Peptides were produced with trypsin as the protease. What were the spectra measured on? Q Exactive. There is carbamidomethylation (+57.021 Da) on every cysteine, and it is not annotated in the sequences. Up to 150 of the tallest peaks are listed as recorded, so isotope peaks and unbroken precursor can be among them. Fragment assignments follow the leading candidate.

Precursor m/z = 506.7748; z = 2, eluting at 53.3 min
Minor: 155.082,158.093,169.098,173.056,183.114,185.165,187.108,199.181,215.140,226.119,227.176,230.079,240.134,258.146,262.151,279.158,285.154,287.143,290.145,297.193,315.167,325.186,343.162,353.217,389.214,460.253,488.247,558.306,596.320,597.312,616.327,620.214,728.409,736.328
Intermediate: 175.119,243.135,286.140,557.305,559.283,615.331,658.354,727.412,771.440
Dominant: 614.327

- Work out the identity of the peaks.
  175.12 y1; 290.15 y2; 389.21 y3; 460.25 y4; 557.31 y5; 279.16 y5^2; 614.33 y6; 727.41 y7; 173.06 b2; 286.14 b3; 158.09 y1-NH3; 596.32 y6-H2O; 258.15 a3; 155.08 int GP; 169.10 int PA; 199.18 int LI-CO; 226.12 int GPA; 227.18 int LI; 325.19 int GPAV; 287.14 b3 M+1; 558.31 y5 M+1; 615.33 y6 M+1; 728.41 y7 M+1

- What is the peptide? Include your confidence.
  GDLIGPAVDR [high]

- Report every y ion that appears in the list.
  y1, y2, y3, y4, y5, y6 and y7.

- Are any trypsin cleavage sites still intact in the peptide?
  Zero missed sites.

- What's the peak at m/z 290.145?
  The ion at m/z 290.145 is y2, corresponding to the last 2 residues (DR), charge 1+.